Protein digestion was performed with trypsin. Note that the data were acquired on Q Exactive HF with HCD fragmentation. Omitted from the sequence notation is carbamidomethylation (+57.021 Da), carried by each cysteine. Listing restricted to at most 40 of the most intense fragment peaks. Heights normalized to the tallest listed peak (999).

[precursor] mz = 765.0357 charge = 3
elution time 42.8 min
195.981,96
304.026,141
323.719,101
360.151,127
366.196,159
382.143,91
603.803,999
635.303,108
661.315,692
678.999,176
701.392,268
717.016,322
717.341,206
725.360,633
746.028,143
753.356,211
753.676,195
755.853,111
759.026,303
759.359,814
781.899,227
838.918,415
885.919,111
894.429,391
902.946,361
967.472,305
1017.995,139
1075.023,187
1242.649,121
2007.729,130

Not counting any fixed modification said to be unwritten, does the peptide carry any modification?
No modification to report.

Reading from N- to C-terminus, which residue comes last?
Residue: arginine (R).

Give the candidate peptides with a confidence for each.
GSNTEQNLKDAFAGESQANRR [0.99]

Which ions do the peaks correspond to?
360.151 [b_4+], 366.196 [y_6++], 603.803 [y_11++], 661.315 [y_12++], 678.999 [y_18+++], 717.016 [y_19+++], 717.341 [b_14++], 725.360 [y_13++], 746.028 [y_20+++], 759.026 [precursor-H2O+++], 759.359 [precursor-NH3+++], 781.899 [y_14++], 838.918 [y_15++], 894.429 [y_16-NH3++], 902.946 [y_16++], 967.472 [y_17++], 1017.995 [y_18++], 1075.023 [y_19++]